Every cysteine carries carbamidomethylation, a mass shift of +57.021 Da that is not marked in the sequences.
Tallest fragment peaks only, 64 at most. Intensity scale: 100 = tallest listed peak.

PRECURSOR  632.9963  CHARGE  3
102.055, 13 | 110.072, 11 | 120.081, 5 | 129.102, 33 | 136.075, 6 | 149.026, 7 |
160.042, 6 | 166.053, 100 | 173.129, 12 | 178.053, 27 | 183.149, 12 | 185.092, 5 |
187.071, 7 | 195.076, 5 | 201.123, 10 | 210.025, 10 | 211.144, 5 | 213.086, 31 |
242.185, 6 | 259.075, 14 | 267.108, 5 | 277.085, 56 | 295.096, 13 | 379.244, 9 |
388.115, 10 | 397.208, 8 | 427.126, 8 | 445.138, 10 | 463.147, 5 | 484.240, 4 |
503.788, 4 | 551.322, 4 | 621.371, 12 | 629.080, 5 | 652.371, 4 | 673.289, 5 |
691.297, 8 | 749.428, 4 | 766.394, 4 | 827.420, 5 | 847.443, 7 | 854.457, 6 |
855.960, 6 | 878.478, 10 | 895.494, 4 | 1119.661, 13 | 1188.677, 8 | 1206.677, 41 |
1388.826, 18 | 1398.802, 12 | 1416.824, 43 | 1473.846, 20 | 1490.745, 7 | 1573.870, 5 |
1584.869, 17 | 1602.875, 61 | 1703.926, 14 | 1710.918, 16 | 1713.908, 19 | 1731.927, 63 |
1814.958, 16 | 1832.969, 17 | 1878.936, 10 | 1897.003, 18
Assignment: KLHELQEKLSPLGEEM[Oxidation] (confidence 0.99)
PTMs: oxidation on M16; Elemental formula: C82H137N21O28S; Calculated monoisotopic mass: 1895.9663 Da; Error: +0.4 ppm; Bond coverage: 13 of 15; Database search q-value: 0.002; From protein: Apolipoprotein A-I (APOA1, P02647); Organism: Homo sapiens; Order not shown by the fragments: K1-L2, E4-L5
Peaks accounted for: [(102.06, "immonium E"), (110.07, "immonium H"), (166.05, "y1"), (173.13, "int. LS-CO"), (183.15, "int. PL-CO"), (185.09, "int. SP"), (187.07, "int. GE"), (201.12, "int. LS"), (211.14, "int. PL"), (242.19, "b2"), (267.11, "int. HE"), (277.09, "y2-H2O"), (295.10, "y2"), (379.24, "b3"), (397.21, "int. PLGE"), (463.15, "y4-H2O"), (503.79, "b8^2"), (551.32, "b9-H2O^2"), (621.37, "b5"), (652.37, "b11^2"), (673.29, "y6-H2O"), (691.30, "y6"), (749.43, "b6"), (878.48, "b7"), (1119.66, "b9"), (1188.68, "b10-H2O"), (1206.68, "b10"), (1388.83, "a12"), (1398.80, "b12-H2O"), (1416.82, "b12"), (1473.85, "b13"), (1584.87, "b14-H2O"), (1602.88, "b14"), (1703.93, "a15"), (1713.91, "b15-H2O"), (1731.93, "b15")]

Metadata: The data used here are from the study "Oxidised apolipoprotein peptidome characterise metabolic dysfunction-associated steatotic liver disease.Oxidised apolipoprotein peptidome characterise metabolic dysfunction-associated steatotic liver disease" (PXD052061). Sampled organism(s): Homo sapiens. Conditions of this sample: material: serum. No protease was added before measurement. The peptides were measured on Q Exactive.